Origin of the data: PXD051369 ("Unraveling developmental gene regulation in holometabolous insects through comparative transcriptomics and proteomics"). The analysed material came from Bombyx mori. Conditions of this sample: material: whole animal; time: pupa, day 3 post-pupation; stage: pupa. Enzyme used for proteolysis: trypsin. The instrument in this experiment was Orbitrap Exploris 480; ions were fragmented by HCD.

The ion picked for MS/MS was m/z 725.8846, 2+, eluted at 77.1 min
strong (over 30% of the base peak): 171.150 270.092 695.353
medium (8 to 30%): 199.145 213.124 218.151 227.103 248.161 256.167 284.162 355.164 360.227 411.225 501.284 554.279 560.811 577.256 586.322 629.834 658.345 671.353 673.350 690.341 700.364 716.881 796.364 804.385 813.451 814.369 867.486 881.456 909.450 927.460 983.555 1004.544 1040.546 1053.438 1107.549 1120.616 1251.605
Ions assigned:
| m/z | ion |
|---|---|
| 213.124 | b2 |
| 248.161 | y2 |
| 256.167 | a3 |
| 284.162 | b3 |
| 411.225 | y3 |
| 716.881 | precursor-H2O++ |
| 796.364 | b7-H2O |
| 814.369 | b7 |
| 867.486 | y7 |
| 909.450 | b8-H2O |
| 927.460 | b8 |
| 1004.544 | y8 |
| 1040.546 | b9 |
Likeliest peptide: [Acetyl]-LGAYHETLIYTK
Posterior probability: 0.75
Could also be: none of these (prob. 0.25)